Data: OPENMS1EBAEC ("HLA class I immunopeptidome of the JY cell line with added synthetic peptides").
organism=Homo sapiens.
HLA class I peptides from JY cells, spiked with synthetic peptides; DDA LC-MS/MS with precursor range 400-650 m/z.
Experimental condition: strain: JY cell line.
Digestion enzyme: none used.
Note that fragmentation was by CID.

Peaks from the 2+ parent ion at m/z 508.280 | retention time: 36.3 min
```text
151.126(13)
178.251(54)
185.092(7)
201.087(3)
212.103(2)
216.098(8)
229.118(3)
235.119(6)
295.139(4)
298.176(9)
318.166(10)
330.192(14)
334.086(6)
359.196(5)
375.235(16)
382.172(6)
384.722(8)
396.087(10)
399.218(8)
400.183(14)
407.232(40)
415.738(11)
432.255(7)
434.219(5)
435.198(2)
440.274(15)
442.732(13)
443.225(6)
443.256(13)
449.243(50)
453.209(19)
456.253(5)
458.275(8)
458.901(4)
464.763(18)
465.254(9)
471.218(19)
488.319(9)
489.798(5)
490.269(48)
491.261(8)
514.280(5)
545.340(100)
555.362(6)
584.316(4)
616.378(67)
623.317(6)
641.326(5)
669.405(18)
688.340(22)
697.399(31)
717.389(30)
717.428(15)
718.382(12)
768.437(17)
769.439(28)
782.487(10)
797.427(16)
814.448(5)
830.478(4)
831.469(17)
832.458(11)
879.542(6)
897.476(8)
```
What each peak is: b2 = 185.092, internal PN = 212.103, internal NT = 216.098, y3 = 375.235, b4-H2O = 382.172, b8++ = 399.218, b4 = 400.183, y8-H2O++ = 407.232, b9-NH3++ = 434.219, b9++ = 442.732, a5 = 443.225, b5-H2O = 453.209, y9-NH3++ = 456.253, y9++ = 464.763, b5 = 471.218, y4 = 488.319, y5 = 545.340, y6 = 616.378, b7-H2O = 623.317, b7 = 641.326, y7 = 717.428, b8 = 797.427, y8-NH3 = 814.448, y8 = 831.469
Likeliest peptide: SPNTAGLRSL
Probability correct: 99%
PTMs: none
Molecular formula: C42H74N14O15
Source protein: Dihydroorotate dehydrogenase (quinone), mitochondrial (DHODH, Q02127)
Protein positions: 214-223
Taxon: Homo sapiens
Stretches of unproven order: none